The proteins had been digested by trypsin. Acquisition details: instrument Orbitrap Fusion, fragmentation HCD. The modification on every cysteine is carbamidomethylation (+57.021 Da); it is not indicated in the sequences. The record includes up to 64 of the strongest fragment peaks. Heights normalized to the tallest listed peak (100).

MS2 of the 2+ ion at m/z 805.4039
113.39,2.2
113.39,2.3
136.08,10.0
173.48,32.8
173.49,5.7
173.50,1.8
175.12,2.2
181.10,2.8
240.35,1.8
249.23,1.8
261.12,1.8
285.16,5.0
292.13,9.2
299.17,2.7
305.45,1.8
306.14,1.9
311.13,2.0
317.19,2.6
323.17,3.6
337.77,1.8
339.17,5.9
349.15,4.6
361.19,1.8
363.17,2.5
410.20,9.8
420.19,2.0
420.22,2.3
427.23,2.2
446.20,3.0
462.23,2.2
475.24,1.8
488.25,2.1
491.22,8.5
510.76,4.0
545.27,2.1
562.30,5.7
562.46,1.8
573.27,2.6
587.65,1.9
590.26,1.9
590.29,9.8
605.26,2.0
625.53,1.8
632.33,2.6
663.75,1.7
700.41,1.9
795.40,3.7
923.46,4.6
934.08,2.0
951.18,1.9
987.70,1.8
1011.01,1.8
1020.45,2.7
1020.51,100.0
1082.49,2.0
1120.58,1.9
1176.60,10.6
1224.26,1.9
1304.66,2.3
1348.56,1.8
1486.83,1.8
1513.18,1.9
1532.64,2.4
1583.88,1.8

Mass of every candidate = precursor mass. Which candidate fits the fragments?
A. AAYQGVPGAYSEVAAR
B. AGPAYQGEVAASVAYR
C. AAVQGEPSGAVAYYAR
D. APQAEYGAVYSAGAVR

A
Matching b and y ions: 13 for A, 1 for B, 2 for C and 1 for D.

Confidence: 0.99
Assigned peaks:
136.08	Imm-Y
175.12	y1
285.16	internal-QGV
292.13	internal-YQ
306.14	b3
317.19	y3
349.15	internal-YQG
363.17	internal-AYQ
420.19	internal-AYQG
462.23	y9++
491.22	b5
510.76	y10++
562.30	a6
573.27	b6-NH3
590.29	b6
605.26	internal-PGAYSE
632.33	y6
795.40	y7
923.46	y9
1020.51	y10
1176.60	y12
1304.66	y13